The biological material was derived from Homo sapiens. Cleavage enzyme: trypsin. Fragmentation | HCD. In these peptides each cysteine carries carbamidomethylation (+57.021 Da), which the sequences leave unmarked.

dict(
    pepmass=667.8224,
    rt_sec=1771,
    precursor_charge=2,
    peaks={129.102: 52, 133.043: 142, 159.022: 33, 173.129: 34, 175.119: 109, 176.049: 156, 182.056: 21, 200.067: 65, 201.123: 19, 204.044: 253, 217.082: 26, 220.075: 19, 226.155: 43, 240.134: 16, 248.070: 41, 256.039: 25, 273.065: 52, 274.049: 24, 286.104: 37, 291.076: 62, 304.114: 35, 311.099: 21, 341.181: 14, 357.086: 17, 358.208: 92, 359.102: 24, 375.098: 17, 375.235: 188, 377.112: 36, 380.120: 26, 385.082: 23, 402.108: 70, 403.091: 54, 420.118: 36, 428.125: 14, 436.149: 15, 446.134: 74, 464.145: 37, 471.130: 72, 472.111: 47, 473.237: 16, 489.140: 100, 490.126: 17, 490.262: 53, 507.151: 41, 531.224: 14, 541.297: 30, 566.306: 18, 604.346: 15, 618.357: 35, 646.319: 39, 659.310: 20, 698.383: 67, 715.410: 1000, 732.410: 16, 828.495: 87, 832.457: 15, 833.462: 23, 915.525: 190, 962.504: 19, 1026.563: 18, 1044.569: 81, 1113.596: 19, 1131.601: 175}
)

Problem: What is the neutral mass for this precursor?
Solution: 1333.630 Da, i.e. (m/z − 1.00728) × 2.

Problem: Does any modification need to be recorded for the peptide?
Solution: Modified: yes (carbamylation on the N-terminus).

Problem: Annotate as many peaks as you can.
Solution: y1+ +R at 175.119, y3+ +SL at 375.235, y4+ +D at 490.262, y5+ +K at 618.357, y6+ +P at 715.410, y6++ at 358.208, y7+ +I at 828.495, y8+ +S at 915.525, y9+ +E at 1044.569, y10+ +S at 1131.601, y10++ at 566.306, b1+ +[+43.0058]-C at 204.044, b2+ +S at 291.076, b3+ +E at 420.118, b4+ +S at 507.151, y4-NH3+ at 473.237, y6-NH3+ at 698.383, y9-H2O+ at 1026.563, y10-H2O+ at 1113.596, b2-H2O+ at 273.065, b3-H2O+ at 402.108, b4-H2O+ at 489.140, a1+ at 176.049, p-NH3++ at 659.310, int SI-CO at 173.129, int SI at 201.123, int SE at 217.082, int PK at 226.155, int SES-H2O at 286.104, int SES at 304.114, int PKD at 341.181, int PKDSL at 541.297, imm(C(cam)) at 133.043

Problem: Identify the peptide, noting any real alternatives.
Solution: [+43.0058]-CSESIPKDSLR [near certain]

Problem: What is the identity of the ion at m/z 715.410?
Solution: mz=715.410; ion=y6+; description=the last 6 residues (PKDSLR), charge 1+